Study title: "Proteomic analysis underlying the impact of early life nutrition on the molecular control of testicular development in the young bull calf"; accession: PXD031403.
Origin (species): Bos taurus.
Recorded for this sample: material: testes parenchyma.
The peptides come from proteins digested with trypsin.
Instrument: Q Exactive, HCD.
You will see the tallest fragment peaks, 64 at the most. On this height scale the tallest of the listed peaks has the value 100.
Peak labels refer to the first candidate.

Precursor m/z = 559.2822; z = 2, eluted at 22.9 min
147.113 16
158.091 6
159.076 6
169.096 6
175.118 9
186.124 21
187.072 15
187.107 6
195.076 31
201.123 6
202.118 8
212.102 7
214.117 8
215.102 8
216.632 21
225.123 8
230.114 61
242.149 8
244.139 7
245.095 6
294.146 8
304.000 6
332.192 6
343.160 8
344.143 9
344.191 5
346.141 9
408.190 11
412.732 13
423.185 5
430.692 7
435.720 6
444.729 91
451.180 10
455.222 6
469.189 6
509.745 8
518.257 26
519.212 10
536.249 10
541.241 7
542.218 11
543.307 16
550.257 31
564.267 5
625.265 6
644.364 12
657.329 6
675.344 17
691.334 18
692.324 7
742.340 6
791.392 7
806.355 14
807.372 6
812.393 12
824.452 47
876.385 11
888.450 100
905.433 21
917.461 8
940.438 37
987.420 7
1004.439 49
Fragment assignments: y1 147.11; y5 543.31; y6 644.36; y7 791.39; y8 888.45; y8^2+ 444.73; b2 230.11; y8-CH4SO 824.45; y8-CH4SO^2+ 412.73; y8-H2O^2+ 435.72; b2-H2O 212.10; a2 202.12; int. PM[Oxidation]T 346.14
Call: TQPM[Oxidation]TPEAVK
ID confidence: secure, 99%
Also possible: -
Modified residues: oxidation on M4 | Formula: C47H80N12O17S | Calculated monoisotopic mass: 1116.5485 Da | Mass error: +1.2 ppm | Matched intensity: 40% | Backbone bonds with an ion: 5 of 9 | Observed mass: 1116.550 Da | Residues the ladder does not order: T1-Q2, P6-V9